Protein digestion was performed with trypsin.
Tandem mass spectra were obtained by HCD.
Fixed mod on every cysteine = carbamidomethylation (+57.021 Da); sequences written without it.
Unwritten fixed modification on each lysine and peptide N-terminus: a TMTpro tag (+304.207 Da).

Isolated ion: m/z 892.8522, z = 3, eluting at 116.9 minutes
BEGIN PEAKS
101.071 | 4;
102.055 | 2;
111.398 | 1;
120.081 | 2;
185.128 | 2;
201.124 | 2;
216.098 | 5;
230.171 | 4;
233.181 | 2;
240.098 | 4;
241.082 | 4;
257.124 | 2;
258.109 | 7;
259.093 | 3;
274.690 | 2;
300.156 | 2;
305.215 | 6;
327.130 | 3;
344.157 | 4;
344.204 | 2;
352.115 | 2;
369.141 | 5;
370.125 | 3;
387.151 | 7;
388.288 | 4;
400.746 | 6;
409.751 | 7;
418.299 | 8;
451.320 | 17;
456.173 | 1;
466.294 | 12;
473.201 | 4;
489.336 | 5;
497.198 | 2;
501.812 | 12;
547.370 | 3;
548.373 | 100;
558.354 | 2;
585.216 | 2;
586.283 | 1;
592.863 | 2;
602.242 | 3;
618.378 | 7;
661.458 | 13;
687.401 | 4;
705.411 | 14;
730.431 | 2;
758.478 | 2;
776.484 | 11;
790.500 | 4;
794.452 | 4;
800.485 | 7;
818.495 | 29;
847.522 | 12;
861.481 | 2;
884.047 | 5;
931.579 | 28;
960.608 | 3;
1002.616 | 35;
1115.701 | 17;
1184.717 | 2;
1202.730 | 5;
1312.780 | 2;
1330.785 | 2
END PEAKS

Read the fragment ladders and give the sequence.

Neutral precursor mass: 2675.535 Da, from m/z 892.8522 at charge 3+.

y fragments, read from the C-terminus, starting with one water and one proton (19.018):
y1 451.320: +432.302 = K(+304.21)
y2 548.373: +97.053 = P
y3 661.458: +113.085 = L/I
y4 776.484: +115.026 = D
y5 847.522: +71.038 = A
y6 960.608: +113.086 = L/I
The gap from the last y ion to the whole peptide (MH+) is 1715.93, which corresponds to a gap of unknown composition

The b series is read from the N-terminus and starts from a proton (1.007):
b1 418.299: +417.292 = L/I with the terminal +304.21
b2 489.336: +71.037 = A
b3 618.378: +129.042 = E
b4 705.411: +87.033 = S
b5 818.495: +113.084 = L/I
b6 931.579: +113.084 = L/I
b7 1002.616: +71.037 = A
b8 1115.701: +113.085 = L/I
b9 1202.730: +87.029 = S
b10 1330.785: +128.055 = Q

Joining the ladders at b 1330.785 and y 960.608: 386.16 = a gap of unknown composition

That gives LAESLLALSQ(386.16 Da)LADLPK; these steps do not settle the rest. I and L are not distinguished.

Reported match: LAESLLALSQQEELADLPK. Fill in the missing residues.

386.16 Da is QEE, whose residues add up to 386.144.
Calculated mass 2675.524 Da; observed 2675.535 Da.

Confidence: confident, 99%
What each peak is: 548.373 [y2] | 1002.616 [b7] | 818.495 [b5] | 931.579 [b6] | 1115.701 [b8] | 451.320 [y1] | 705.411 [b4] | 661.458 [y3] | 847.522 [y5] | 776.484 [y4] | 418.299 [b1] | 387.151 [QEE internal] | 618.378 [b3] | 258.109 [QE internal] | 800.485 [b5-H2O] | 305.215 [cleaved tag] | 369.141 [QEE-H2O internal] | 216.098 [SQ internal] | 1202.730 [b9] | 489.336 [b2] | 240.098 [QE-H2O internal] | 687.401 [b4-H2O] | 790.500 [a5] | 241.082 [EE-H2O internal] | 344.157 [SQQ internal] | 473.201 [SQQE internal] | 101.071 [imm. Q] | 259.093 [EE internal] | 960.608 [y6] | 201.124 [SL internal] | 300.156 [LAD internal] | 257.124 [QQ internal] | 1312.780 [b10-H2O] | 1184.717 [b9-H2O] | 758.478 [y4-H2O] | 1330.785 [b10] | 185.128 [LA internal] | 102.055 [imm. E] | 274.690 [y2 2+]